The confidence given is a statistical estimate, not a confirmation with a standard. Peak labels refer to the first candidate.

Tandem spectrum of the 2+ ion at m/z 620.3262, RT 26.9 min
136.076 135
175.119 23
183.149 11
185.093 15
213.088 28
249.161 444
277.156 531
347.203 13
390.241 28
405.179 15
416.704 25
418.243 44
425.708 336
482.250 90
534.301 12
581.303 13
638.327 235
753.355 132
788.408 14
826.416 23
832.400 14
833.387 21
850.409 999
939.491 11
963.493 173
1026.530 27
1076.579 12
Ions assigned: {"175.119": "y1 +R", "347.203": "y3 +TA", "418.243": "y4 +A", "581.303": "y5 +Y", "638.327": "y6 +G", "753.355": "y7 +D", "850.409": "y8 +P", "425.708": "y8^2", "963.493": "y9 +L", "482.250": "y9^2", "1076.579": "y10 +L", "277.156": "b2 +YL", "390.241": "b3 +L", "832.400": "y8-H2O", "833.387": "y8-NH3", "416.704": "y8-H2O^2", "249.161": "a2", "185.093": "internal PD-CO", "213.088": "internal PD", "136.076": "imm. Y"}
Best hit: YLLPDGYATAR
Estimated probability: 99%
Precursor mass error: +6.7 ppm; Share of listed intensity explained: 97%; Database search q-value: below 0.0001; From protein: Thiazole synthase (thiG, Q72AA3); Measured neutral mass: 1238.638 Da; Order taken from the database: T9-A10

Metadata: Species in the dataset: Nitratidesulfovibrio vulgaris str. Hildenborough and Methanococcus maripaludis S2. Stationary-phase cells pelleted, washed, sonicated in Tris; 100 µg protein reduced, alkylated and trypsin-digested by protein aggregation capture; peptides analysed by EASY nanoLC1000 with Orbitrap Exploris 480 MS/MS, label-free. Experimental condition: material: whole cells; medium: CCMA medium, anaerobic, 37 °C; time: stationary phase. Digestion of the proteins employed trypsin. The measurements used Orbitrap Exploris 480 as the mass spectrometer and HCD for fragmentation.